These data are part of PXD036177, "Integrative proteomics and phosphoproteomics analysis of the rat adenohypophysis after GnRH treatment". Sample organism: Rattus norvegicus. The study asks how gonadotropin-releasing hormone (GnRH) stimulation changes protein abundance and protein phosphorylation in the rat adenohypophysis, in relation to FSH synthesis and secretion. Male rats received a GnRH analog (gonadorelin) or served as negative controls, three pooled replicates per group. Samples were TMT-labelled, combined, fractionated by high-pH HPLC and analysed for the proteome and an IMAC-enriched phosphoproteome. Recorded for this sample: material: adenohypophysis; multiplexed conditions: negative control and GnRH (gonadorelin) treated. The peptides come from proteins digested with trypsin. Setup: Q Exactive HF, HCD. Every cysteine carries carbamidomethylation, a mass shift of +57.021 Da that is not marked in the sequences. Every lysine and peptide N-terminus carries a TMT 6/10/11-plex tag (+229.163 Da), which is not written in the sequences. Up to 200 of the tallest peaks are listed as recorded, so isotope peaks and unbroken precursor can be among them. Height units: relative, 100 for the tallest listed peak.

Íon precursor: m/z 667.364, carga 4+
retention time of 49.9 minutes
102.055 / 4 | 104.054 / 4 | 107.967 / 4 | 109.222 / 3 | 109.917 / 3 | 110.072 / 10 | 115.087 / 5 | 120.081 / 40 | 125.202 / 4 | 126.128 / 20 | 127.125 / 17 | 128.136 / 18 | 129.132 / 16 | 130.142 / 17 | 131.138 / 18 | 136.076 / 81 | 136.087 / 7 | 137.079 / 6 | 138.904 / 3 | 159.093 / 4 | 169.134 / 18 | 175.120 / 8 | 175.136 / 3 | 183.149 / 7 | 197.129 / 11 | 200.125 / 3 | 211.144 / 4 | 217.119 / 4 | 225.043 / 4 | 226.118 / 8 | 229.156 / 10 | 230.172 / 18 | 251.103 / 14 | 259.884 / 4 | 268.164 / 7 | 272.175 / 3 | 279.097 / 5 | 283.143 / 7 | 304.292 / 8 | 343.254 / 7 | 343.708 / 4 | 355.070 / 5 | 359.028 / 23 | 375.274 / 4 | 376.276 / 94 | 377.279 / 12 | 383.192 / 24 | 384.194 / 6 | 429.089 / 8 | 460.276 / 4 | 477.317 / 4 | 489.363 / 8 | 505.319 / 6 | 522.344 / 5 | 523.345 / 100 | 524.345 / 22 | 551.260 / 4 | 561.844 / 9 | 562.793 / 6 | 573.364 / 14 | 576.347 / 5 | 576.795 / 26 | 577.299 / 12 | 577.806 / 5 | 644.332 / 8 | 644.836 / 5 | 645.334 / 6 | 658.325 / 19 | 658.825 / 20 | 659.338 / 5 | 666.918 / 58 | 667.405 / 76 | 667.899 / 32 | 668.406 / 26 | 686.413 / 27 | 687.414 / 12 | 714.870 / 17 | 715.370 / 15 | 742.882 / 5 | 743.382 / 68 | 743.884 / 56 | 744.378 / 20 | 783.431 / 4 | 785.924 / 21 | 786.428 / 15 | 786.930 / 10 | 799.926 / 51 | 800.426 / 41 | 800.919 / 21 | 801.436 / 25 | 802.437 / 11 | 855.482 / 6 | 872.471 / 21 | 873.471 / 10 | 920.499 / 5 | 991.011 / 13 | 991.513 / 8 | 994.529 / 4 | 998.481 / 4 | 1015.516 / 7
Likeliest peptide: VMLPGQCHYLGLPVADYFK (firm, 99%)
Formula: C119[13C]8H194N26[15N]2O30S2
Monoisotopic mass: 2665.4166 Da
Intensity explained: 65%
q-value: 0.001
Precursor neutral mass: 2665.427 Da
Residues the ladder does not order: V1-M2, P4-Q6, P13-V14, A15-D16
Matched peaks: 376.276 [y1] | 523.345 [y2] | 686.413 [y3] | 343.708 [y3^2] | 872.471 [y5] | 460.276 [b2] | 573.364 [b3] | 855.482 [b6] | 1015.516 [b7] | 576.795 [b8^2] | 658.325 [b9^2] | 714.870 [b10^2] | 743.382 [b11^2] | 799.926 [b12^2] | 991.011 [b16^2] | 783.431 [y4-18] | 169.134 [PV-28 internal] | 183.149 [LP-28 internal] | 197.129 [PV internal] | 211.144 [LP internal] | 251.103 [DY-28 internal] | 268.164 [LPG internal] | 279.097 [DY internal] | 383.192 [PVAD internal] | 104.054 [imm M] | 110.072 [imm H] | 120.081 [imm F] | 136.076 [imm Y] | 230.172 [whole tag] | 126.128 [reporter ion] | 127.125 [reporter ion] | 128.136 [reporter ion] | 129.132 [reporter ion] | 130.142 [reporter ion] | 131.138 [reporter ion] | 137.079 [imm Y M+1] | 377.279 [y1 M+1] | 384.194 [PVAD internal M+1] | 524.345 [y2 M+1] | 577.299 [b8^2 M+1] | 658.825 [b9^2 M+1] | 687.414 [y3 M+1] | 715.370 [b10^2 M+1] | 743.884 [b11^2 M+1] | 800.426 [b12^2 M+1] | 873.471 [y5 M+1] | 991.513 [b16^2 M+1]